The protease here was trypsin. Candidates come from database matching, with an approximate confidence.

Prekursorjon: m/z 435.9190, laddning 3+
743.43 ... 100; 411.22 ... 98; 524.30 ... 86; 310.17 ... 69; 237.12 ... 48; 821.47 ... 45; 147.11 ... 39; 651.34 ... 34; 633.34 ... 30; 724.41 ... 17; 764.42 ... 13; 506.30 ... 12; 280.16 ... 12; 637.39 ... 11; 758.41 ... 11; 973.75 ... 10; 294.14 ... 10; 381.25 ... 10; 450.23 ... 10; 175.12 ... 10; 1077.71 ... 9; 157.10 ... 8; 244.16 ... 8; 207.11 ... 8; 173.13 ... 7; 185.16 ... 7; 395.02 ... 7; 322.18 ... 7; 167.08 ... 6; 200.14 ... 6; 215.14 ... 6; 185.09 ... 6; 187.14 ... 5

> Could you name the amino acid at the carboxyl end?
K, lysine.

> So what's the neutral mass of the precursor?
1304.735 Da, the result of (m/z minus 1.00728) times 3.

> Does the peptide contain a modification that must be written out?
No, nothing to report.

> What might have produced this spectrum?
- ENIKPSLLTYK 99%

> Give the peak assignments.
ion	m/z
y1	147.11
internal PS-CO	157.10
internal PS-H2O	167.08
internal PS	185.09
internal LT-CO	187.14
internal LT	215.14
y2	310.17
y3	411.22
y4-H2O	506.30
y4	524.30
y5	637.39
b6-H2O	651.34
y6	724.41
b7-H2O	764.42
y7	821.47